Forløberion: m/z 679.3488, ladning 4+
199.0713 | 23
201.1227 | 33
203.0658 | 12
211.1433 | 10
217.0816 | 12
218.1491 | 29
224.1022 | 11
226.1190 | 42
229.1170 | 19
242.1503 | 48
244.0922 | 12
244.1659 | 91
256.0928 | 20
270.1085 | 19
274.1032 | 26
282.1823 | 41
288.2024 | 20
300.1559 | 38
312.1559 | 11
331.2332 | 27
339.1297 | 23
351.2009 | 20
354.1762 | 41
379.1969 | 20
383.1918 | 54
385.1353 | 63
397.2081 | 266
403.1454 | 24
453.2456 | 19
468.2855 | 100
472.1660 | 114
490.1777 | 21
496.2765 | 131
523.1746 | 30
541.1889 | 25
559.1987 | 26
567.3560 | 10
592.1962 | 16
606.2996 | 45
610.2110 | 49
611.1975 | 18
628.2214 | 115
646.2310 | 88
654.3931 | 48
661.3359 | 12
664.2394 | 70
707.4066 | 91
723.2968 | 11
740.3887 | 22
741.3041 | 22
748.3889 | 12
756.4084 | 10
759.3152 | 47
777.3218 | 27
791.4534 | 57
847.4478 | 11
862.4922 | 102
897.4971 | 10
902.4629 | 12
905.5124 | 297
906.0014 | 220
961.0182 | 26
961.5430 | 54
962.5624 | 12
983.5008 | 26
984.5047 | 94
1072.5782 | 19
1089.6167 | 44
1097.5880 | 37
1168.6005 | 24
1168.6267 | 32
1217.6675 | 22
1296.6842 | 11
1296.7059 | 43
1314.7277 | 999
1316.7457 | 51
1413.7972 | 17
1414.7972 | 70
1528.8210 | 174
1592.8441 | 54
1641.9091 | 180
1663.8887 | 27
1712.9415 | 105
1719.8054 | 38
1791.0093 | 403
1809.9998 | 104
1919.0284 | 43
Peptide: ESADSSSLQPAIDVPQQVAHSVHLAK, 99%
Mods: none
Theoretical neutral mass: 2713.3671 Da
Cleavages seen: 21 of 25
Observed mass: 2713.366 Da
Residues whose order the peaks leave open: E1-S2, A3-D4, A25-K26
Interpreted peaks:
199.07  b2-H2O
201.12  y2-NH3
203.07  DS internal
217.08  b2
218.15  y2
226.12  QP internal
229.12  ID internal
242.15  LQ internal
256.09  SAD-H2O internal
270.11  b3-H2O
274.10  SAD internal
282.18  PAI internal
300.16  AID internal
312.16  DVP internal
331.23  y3
354.18  PQQ internal
385.14  b4-H2O
397.21  PAID internal
403.15  b4
453.25  VPQQ internal
468.29  y4
472.17  b5-H2O
490.18  b5
496.28  PAIDV internal
559.20  b6-H2O
567.36  y5
646.23  b7-H2O
654.39  y6
661.34  PQQVAH internal
664.24  b7
707.41  y13++
756.41  y14-NH3++
759.32  b8-H2O
777.32  b8
791.45  y7
862.49  y8
905.51  y17++
961.02  y18-NH3++
961.54  y9
1072.58  y10-NH3
1089.62  y10
1217.67  y11
1296.71  y12-H2O
1314.73  y12
1413.80  y13
1528.82  y14
1641.91  y15
1712.94  y16
1810.00  y17

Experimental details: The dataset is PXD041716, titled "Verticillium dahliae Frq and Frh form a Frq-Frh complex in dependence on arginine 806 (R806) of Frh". The sample analysed here came from Verticillium dahliae JR2. Sample conditions: strain: JR2; material: mycelium; medium: simulated xylem medium; time: 2 days; extract: GFP pull-down eluate. Enzyme used for proteolysis: trypsin. Mass spectrometer used: Q Exactive HF. These are deconvoluted peaks, so an ion of higher charge, the precursor included, can appear at its 1+ m/z.